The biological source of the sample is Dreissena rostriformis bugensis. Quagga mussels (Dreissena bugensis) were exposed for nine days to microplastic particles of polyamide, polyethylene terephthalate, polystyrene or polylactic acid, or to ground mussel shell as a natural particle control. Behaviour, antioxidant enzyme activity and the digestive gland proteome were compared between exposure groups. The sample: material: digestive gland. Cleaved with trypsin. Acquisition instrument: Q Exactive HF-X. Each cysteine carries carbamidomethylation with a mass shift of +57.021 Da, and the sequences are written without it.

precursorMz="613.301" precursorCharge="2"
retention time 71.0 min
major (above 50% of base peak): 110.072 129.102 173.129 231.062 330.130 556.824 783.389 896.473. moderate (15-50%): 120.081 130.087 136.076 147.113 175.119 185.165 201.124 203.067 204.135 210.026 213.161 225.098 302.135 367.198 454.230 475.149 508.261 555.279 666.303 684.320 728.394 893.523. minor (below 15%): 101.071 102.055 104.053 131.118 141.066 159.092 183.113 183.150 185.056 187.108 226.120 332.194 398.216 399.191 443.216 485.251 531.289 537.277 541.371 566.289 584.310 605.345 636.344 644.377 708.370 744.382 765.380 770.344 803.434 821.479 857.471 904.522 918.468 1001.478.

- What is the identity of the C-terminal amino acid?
  K, lysine.

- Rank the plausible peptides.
  DDVIVETSYGK
Match probability: 99%
Other candidates: none found

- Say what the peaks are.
  immonium E at 102.055; y1-H2O at 129.102; y1-NH3 at 130.087; immonium Y at 136.076; y1 at 147.113; internal VI-CO at 185.165; y2-NH3 at 187.108; a2 at 203.067; y2 at 204.135; internal VI at 213.161; b2 at 231.062; a3 at 302.135; b3 at 330.130; y3 at 367.198; b4 at 443.216; y4 at 454.230; y5 at 555.279; y6-H2O at 666.303; y6 at 684.320; y7-H2O at 765.380; y7 at 783.389; y8 at 896.473

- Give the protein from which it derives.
  Carboxylic ester hydrolase (DPMN_078879, A0A9D4BSI4, Dreissena polymorpha), residues 24 to 34.

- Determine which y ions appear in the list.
  y1, y2, y3, y4, y5, y6, y7 and y8.

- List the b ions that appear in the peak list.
  b2, b3 and b4.

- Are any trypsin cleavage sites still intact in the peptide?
  None.